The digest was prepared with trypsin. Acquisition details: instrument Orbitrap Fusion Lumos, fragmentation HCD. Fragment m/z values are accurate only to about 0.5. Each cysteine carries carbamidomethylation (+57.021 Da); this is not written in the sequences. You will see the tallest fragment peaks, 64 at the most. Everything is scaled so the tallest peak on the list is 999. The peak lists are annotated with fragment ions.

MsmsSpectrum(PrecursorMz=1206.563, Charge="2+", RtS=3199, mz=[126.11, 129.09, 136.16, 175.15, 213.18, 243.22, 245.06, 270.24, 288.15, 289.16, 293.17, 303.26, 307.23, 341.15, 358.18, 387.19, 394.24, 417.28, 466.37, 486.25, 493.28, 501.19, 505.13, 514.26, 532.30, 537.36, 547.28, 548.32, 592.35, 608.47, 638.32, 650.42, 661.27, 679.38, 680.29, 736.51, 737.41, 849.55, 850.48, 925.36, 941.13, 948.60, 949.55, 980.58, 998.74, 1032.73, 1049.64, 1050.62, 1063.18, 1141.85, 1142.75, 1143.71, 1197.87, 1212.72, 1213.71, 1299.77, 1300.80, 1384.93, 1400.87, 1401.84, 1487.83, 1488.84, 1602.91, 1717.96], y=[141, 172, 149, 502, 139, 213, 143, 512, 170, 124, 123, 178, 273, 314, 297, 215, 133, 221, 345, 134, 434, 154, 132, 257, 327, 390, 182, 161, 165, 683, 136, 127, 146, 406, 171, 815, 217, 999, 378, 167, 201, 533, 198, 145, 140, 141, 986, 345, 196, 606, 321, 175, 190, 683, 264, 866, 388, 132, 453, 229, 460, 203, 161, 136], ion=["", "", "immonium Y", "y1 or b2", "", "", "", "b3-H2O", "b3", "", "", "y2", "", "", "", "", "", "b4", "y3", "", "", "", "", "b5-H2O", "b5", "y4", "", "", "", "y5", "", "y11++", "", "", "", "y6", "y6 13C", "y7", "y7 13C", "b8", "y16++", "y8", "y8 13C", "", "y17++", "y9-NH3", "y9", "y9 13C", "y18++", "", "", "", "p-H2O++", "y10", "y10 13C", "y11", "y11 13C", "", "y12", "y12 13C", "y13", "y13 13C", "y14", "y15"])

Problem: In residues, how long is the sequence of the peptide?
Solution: It contains 21 residues.

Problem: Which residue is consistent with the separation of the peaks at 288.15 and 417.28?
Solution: Taking the difference yields 129.13, in agreement with glutamate (E), residue mass 129.04.

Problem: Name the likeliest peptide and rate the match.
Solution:
- SSIEDYDDSTSYTVLQAAYKR	very strong, 99%

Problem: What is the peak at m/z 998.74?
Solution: m/z 998.74 represents y17++, namely the last 17 residues (DYDDSTSYTVLQAAYKR), charge 2+.

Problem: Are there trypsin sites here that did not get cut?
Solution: Yes, 1: after K20.